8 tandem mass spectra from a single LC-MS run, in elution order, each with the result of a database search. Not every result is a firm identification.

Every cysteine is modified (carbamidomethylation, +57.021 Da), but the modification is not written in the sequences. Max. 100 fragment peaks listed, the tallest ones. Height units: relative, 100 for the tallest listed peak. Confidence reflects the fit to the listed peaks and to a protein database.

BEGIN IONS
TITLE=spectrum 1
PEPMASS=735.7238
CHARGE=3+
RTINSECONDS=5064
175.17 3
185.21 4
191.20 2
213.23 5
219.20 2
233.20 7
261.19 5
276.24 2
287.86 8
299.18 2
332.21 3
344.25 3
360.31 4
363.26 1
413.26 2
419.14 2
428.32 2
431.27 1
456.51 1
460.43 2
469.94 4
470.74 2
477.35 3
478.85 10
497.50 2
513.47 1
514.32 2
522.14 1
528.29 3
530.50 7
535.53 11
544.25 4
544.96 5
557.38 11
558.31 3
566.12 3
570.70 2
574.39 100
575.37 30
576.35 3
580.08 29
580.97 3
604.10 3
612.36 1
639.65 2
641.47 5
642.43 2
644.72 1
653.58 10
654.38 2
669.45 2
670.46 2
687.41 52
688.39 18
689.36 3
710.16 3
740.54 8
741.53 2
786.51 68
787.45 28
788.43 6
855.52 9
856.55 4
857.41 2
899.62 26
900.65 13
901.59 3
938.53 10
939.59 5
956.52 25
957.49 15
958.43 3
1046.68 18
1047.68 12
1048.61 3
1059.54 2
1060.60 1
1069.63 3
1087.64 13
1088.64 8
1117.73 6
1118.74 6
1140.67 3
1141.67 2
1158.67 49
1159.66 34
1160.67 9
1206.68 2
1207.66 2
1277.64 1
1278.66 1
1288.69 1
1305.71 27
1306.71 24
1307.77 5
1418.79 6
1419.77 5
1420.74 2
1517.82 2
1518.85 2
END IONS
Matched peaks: {"175.17": "y1 +R", "276.24": "y2 +T", "363.26": "y3 +S", "477.35": "y4 +N", "574.39": "y5 +P", "287.86": "y5^2", "687.41": "y6 +I", "344.25": "y6^2", "786.51": "y7 +V", "899.62": "y8 +L", "1046.68": "y9 +F", "1117.73": "y10 +A", "413.26": "b4", "528.29": "b5 +D", "641.47": "b6 +L", "740.54": "b7 +V", "855.52": "b8 +D", "956.52": "b9 +T", "478.85": "b9^2", "1087.64": "b10 +M", "544.25": "b10^2", "1158.67": "b11 +A", "580.08": "b11^2", "1305.71": "b12 +F", "653.58": "b12^2", "1418.79": "b13 +L", "710.16": "b13^2", "1517.82": "b14 +V", "557.38": "y5-NH3", "938.53": "b9-H2O", "1069.63": "b10-H2O", "535.53": "b10-H2O^2", "1140.67": "b11-H2O", "558.31": "y5-NH3 iso1", "575.37": "y5 iso1", "642.43": "b6 iso1", "688.39": "y6 iso1", "741.53": "b7 iso1", "787.45": "y7 iso1", "856.55": "b8 iso1", "900.65": "y8 iso1", "957.49": "b9 iso1", "1047.68": "y9 iso1", "1088.64": "b10 iso1", "1159.66": "b11 iso1", "1306.71": "b12 iso1", "1419.77": "b13 iso1", "1518.85": "b14 iso1"}
Rank 1: KGQVDLVDTMAFLVIPNSTR picked at isotope +1, uncertain, 60% / other, uncertain, 40%

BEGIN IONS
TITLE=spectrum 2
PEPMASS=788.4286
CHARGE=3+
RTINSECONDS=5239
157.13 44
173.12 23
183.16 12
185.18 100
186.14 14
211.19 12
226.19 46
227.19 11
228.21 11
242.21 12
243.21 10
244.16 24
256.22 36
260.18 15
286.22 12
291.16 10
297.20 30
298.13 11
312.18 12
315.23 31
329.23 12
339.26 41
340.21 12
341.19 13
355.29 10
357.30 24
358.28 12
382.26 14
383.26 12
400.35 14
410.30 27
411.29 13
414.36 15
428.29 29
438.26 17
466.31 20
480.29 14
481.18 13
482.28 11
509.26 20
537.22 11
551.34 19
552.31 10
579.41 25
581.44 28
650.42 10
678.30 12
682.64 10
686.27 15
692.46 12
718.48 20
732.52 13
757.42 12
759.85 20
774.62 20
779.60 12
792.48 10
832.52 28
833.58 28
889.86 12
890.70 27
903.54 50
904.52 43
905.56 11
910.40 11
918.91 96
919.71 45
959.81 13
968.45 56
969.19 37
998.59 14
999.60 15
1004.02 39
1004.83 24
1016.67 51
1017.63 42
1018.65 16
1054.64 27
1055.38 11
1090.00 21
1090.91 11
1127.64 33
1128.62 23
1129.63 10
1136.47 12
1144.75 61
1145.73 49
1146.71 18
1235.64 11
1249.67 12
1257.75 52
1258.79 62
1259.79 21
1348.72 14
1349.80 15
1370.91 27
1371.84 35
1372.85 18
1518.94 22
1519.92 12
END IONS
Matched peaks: {"260.18": "y2 +IK", "480.29": "y4 +GY", "581.44": "y5 +T", "718.48": "y6 +H", "904.52": "y8 +AN[Deamidated]", "1017.63": "y9 +L", "1258.79": "y11 +LQ", "1371.84": "y12 +L", "1518.94": "y13 +F", "890.70": "y16^2 +GGF", "918.91": "y17^2 +G", "968.45": "y18^2 +V", "1004.02": "y19^2 +A", "1054.64": "y20^2 +T", "185.18": "b2 +LA", "256.22": "b3 +A", "357.30": "b4 +T", "428.29": "b5 +A", "999.60": "y9-H2O", "1127.64": "y10-H2O", "339.26": "b4-H2O", "410.30": "b5-H2O", "157.13": "a2", "228.21": "a3", "400.35": "a5", "833.58": "y7 or y14^2", "905.56": "y8 iso1", "1018.65": "y9 iso1", "1259.79": "y11 iso1", "1372.85": "y12 iso1", "1519.92": "y13 iso1"}
Rank 1: LAATAVGGGFFLLQLAN[Deamidated]HTGYIK, uncertain, 55% / LAATAVGGGFFLLQ[Deamidated]LANHTGYIK, outside chance, 35%
Positional isomers that this scan does not fully resolve.

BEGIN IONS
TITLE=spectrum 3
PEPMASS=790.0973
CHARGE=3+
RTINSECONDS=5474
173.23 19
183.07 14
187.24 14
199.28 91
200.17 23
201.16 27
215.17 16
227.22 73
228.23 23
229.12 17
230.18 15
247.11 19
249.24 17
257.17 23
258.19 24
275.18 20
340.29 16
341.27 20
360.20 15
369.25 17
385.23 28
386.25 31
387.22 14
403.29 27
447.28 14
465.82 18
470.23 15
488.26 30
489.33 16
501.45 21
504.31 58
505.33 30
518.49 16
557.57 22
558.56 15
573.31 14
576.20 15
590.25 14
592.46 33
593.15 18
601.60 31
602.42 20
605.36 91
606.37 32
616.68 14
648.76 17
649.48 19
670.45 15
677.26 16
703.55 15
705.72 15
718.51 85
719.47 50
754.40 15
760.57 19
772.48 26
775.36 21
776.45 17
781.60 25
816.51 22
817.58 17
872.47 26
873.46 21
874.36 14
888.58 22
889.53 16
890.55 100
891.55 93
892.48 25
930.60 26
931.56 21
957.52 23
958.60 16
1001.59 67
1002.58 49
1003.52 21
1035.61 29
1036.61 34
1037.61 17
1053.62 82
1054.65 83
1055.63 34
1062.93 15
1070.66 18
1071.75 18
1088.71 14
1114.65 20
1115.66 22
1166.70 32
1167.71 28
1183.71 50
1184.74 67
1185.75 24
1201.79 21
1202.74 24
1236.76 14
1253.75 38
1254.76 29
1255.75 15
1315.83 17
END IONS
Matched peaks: {"275.18": "y2 +QK", "403.29": "y3 +Q", "504.31": "y4 +T", "605.36": "y5 +T", "718.51": "y6 +L", "890.55": "y8 +TA", "1053.62": "y9 +Y", "1166.70": "y10 +L", "1253.75": "y11 +S", "957.52": "y18^2", "227.22": "b2 +II", "340.29": "b3 +L", "816.51": "b8", "930.60": "b10 +GG", "1001.59": "b11 +A", "501.45": "b11^2", "1114.65": "b12 +L", "1201.79": "b13 +S", "601.60": "b13^2", "257.17": "y2-H2O", "258.19": "y2-NH3", "385.23": "y3-H2O", "386.25": "y3-NH3", "772.48": "y7-NH3", "1035.61": "y9-H2O", "1036.61": "y9-NH3", "670.45": "b7-H2O", "1183.71": "b13-H2O", "592.46": "b13-H2O^2", "199.28": "a2", "606.37": "y5 iso1", "1002.58": "b11 iso1", "1037.61": "y9-NH3 iso1", "1167.71": "y10 iso1", "1254.76": "y11 iso1"}
Rank 1: IILGGFSQGGALSLYTALTTQQK picked at isotope +1, uncertain, 55% / IILGGFSQ[Deamidated]GGALSLYTALTTQQK, outside chance, 30% / other, outside chance, 15%
The 1 Da shift has two readings: isotope or deamidation.

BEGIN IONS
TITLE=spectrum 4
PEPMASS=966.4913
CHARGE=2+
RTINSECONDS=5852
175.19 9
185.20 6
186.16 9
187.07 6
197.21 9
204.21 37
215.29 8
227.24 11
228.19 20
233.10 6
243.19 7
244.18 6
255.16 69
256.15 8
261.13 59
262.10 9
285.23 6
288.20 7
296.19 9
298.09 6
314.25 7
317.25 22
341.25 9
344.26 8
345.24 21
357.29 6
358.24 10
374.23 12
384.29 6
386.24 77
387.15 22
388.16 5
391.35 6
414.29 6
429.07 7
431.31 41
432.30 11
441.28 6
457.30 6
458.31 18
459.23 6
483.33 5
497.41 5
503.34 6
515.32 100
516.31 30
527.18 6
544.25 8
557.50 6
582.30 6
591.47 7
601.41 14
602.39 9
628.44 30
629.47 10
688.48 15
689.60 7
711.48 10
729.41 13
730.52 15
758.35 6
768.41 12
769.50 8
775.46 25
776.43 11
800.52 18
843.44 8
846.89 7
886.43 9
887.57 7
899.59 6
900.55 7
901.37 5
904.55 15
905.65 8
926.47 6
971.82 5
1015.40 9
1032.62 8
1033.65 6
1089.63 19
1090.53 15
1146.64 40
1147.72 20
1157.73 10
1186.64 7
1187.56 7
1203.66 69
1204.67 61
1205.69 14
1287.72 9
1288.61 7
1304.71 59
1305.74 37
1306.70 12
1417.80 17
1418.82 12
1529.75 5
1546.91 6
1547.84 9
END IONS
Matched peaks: {"204.21": "y2 +GK", "317.25": "y3 +L", "431.31": "y4 +N", "601.41": "y6 +GL", "688.48": "y7 +S", "775.46": "y8 +S", "904.55": "y9 +E", "1032.62": "y10 +Q", "1089.63": "y11 +G", "1146.64": "y12 +G", "1203.66": "y13 +G", "1304.71": "y14 +T", "1417.80": "y15 +L", "1546.91": "y16 +E", "255.16": "b2 +[Formyl]-LI", "386.24": "b3 +M", "515.32": "b4 +E", "628.44": "b5 +L", "729.41": "b6 +T", "843.44": "b8 +GG", "900.55": "b9 +G", "1157.73": "b11 +QE", "186.16": "y2-H2O", "414.29": "y4-NH3", "1186.64": "y13-NH3", "1287.72": "y14-NH3", "1529.75": "y16-NH3", "497.41": "b4-H2O", "711.48": "b6-H2O", "768.41": "b7-H2O", "227.24": "a2", "358.24": "a3", "387.15": "b3 iso1", "432.30": "y4 iso1", "516.31": "b4 iso1", "629.47": "b5 iso1", "689.60": "y7 iso1", "776.43": "y8 iso1", "905.65": "y9 iso1", "1033.65": "y10 iso1", "1090.53": "y11 iso1", "1147.72": "y12 iso1", "1204.67": "y13 iso1", "1288.61": "y14-NH3 iso1", "1305.74": "y14 iso1", "1418.82": "y15 iso1"}
Rank 1: [Formyl]-LIMELTGGGQESSGLNLGK, probable, 85% / other, outside chance, 15%
Monoisotopic mass: 1930.9670 Da
Matched intensity: 68%

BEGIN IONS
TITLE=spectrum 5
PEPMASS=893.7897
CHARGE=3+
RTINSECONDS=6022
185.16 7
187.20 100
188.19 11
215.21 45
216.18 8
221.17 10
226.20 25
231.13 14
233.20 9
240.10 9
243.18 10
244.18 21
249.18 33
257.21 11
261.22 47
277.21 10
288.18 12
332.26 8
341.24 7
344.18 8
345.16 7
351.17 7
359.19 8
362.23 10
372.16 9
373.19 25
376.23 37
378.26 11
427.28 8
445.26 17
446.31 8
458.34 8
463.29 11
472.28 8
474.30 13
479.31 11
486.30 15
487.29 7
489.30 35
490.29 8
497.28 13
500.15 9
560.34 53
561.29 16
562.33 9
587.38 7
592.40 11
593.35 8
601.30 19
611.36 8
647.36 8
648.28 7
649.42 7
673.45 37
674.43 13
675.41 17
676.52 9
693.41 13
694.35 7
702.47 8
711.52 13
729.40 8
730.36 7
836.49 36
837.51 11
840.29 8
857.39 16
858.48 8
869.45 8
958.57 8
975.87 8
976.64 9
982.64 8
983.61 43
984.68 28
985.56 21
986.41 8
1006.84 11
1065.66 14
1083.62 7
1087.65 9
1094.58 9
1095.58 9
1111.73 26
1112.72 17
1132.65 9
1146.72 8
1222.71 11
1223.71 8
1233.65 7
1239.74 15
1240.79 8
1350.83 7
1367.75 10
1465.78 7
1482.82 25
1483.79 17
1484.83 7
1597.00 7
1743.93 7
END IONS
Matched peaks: {"261.22": "y2 +NK", "376.23": "y3 +D", "489.30": "y4 +L", "560.34": "y5 +A", "673.45": "y6 +L", "836.49": "y7 +Y", "983.61": "y8 +F", "1111.73": "y9 +Q", "1239.74": "y10 +Q", "1367.75": "y11 +Q", "1482.82": "y12 +D", "215.21": "b2 +TI", "362.23": "b3 +F", "463.29": "b4 +T", "1083.62": "b9", "243.18": "y2-H2O", "244.18": "y2-NH3", "359.19": "y3-NH3", "472.28": "y4-NH3", "1094.58": "y9-NH3", "1222.71": "y10-NH3", "1350.83": "y11-NH3", "675.41": "y11-H2O^2", "1465.78": "y12-NH3", "344.18": "b3-H2O", "445.26": "b4-H2O", "592.40": "b5-H2O", "693.41": "b6-H2O", "1065.66": "b9-H2O", "647.36": "b11-H2O^2", "187.20": "a2", "711.52": "b6 or b12-H2O^2", "490.29": "y4 iso1", "561.29": "y5 iso1", "674.43": "y6 iso1", "694.35": "b6-H2O iso1", "837.51": "y7 iso1", "1112.72": "y9 iso1", "1240.79": "y10 iso1", "1483.79": "y12 iso1"}
Rank 1: TIFTFTPQFIDQQQFYLALDNK picked at isotope +1, probable, 90%
Monoisotopic mass: 2677.3428 Da
Matched intensity: 56%

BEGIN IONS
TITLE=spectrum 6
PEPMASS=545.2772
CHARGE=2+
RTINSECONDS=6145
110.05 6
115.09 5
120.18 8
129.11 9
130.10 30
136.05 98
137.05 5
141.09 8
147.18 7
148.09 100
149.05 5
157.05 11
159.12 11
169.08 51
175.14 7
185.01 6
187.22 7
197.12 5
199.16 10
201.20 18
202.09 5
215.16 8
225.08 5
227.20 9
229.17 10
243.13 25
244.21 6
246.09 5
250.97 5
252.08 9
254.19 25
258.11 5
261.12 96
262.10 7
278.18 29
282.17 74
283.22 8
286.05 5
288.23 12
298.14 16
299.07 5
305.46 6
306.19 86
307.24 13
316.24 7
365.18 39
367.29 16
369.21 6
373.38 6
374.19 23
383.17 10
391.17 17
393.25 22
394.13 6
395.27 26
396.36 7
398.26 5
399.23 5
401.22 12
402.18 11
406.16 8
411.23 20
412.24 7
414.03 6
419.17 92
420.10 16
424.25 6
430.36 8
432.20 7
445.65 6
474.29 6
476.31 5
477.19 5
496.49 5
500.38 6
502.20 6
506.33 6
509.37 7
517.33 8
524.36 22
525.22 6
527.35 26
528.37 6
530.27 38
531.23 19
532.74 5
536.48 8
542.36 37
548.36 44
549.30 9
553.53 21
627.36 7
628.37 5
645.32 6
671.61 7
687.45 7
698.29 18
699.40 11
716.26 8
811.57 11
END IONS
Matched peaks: {"148.09": "y1 +E", "261.12": "y2 +L", "374.19": "y3 +I", "542.36": "y5 +PA", "306.19": "b2 +[Formyl]-NY", "419.17": "b3 +L", "548.36": "b4 +E", "645.32": "b5 +P", "716.26": "b6 +A", "243.13": "y2-H2O", "524.36": "y5-H2O", "288.23": "b2-H2O", "401.22": "b3-H2O", "530.27": "b4-H2O", "627.36": "b5-H2O", "698.29": "b6-H2O", "811.57": "b7-H2O", "115.09": "a1", "278.18": "a2", "391.17": "a3", "136.05": "Y immonium", "420.10": "b3 iso1", "525.22": "y5-H2O iso1", "549.30": "b4 iso1"}
Rank 1: [Formyl]-NYLEPAILE, uncertain, 55% / other, uncertain, 45%

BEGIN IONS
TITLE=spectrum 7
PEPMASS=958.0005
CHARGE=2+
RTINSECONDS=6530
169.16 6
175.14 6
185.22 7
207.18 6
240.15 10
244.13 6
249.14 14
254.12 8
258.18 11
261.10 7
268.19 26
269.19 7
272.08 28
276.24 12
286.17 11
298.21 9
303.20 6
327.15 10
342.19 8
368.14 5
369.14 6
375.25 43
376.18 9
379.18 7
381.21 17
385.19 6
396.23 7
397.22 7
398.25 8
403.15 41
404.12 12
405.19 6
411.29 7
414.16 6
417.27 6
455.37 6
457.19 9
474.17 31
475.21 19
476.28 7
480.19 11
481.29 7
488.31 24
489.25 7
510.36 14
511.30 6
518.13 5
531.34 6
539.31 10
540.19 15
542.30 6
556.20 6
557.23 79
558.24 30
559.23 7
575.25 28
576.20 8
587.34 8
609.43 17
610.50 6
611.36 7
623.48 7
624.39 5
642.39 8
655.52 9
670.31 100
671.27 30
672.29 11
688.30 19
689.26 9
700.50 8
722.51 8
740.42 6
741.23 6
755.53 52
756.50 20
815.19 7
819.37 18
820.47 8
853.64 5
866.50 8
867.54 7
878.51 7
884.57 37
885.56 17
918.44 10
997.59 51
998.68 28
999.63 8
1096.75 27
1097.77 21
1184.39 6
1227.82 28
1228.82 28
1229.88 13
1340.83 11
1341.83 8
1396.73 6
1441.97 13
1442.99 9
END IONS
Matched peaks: {"276.24": "y2 +EK", "375.25": "y3 +V", "488.31": "y4 +I", "587.34": "y5 +V", "755.53": "y7 +PA", "884.57": "y8 +E", "997.59": "y9 +L", "1096.75": "y10 +V", "1227.82": "y11 +M", "1340.83": "y12 +L", "1441.97": "y13 +T", "272.08": "b2 +[Formyl]-EN", "403.15": "b3 +M", "474.17": "b4 +A", "575.25": "b5 +T", "688.30": "b6 +L", "819.37": "b7 +M", "918.44": "b8 +V", "258.18": "y2-H2O", "866.50": "y8-H2O", "254.12": "b2-H2O", "385.19": "b3-H2O", "457.19": "b4-NH3", "557.23": "b5-H2O", "670.31": "b6-H2O", "244.13": "a2", "376.18": "y3 iso1", "404.12": "b3 iso1", "489.25": "y4 iso1", "558.24": "b5-H2O iso1", "576.20": "b5 iso1", "671.27": "b6-H2O iso1", "689.26": "b6 iso1", "756.50": "y7 iso1", "820.47": "b7 iso1", "885.56": "y8 iso1", "998.68": "y9 iso1", "1097.77": "y10 iso1", "1341.83": "y12 iso1", "1442.99": "y13 iso1"}
Rank 1: [Formyl]-ENMATLMVLEPAVIVEK, probable, 90%
Monoisotopic mass: 1913.9842 Da
Matched intensity: 64%

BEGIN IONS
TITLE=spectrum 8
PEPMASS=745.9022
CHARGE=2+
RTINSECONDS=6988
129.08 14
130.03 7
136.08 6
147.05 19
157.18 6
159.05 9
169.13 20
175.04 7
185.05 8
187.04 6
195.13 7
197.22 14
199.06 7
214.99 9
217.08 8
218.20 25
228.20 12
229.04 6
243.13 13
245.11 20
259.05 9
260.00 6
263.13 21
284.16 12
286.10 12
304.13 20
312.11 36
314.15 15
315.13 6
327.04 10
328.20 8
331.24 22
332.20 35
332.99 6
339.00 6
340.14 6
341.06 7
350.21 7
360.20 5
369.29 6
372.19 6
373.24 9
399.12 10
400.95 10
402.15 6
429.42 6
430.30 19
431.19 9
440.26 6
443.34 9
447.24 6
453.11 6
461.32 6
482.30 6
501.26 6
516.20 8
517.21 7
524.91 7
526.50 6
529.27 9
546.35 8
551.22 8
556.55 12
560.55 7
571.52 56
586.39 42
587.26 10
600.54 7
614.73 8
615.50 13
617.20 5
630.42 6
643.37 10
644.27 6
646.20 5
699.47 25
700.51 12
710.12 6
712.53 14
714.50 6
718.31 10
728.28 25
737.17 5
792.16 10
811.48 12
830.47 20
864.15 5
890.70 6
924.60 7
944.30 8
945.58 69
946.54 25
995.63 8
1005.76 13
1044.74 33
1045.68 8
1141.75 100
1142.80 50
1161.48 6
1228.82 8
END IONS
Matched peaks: {"147.05": "y1 +K", "218.20": "y2 +A", "331.24": "y3 +L", "430.30": "y4 +V", "586.39": "y6 +GV", "699.47": "y7 +L", "830.47": "y8 +M", "945.58": "y9 +D", "1044.74": "y10 +V", "1141.75": "y11 +P", "571.52": "y11^2", "1228.82": "y12 +S", "263.13": "b2 +[Formyl]-FS", "447.24": "b4 +SP", "546.35": "b5 +V", "129.08": "y1-H2O", "245.11": "b2-H2O", "332.20": "b3-H2O", "643.37": "b6-H2O", "529.27": "y5 or b5-NH3", "587.26": "y6 iso1", "700.51": "y7 iso1", "946.54": "y9 iso1", "1045.68": "y10 iso1", "1142.80": "y11 iso1"}
Rank 1: [Formyl]-FSSPVDMLGVVLAK, favoured, 65% / FS[Formyl]SPVDMLGVVLAK, outside chance, 10% / other, outside chance, 25%
Positional isomers that this scan does not fully resolve.

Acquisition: The sample originates from Homo sapiens. The digesting enzyme was trypsin. Tandem mass spectra were obtained on Orbitrap Fusion Lumos by means of HCD fragmentation. Expect fragment mass errors of up to 0.5 m/z.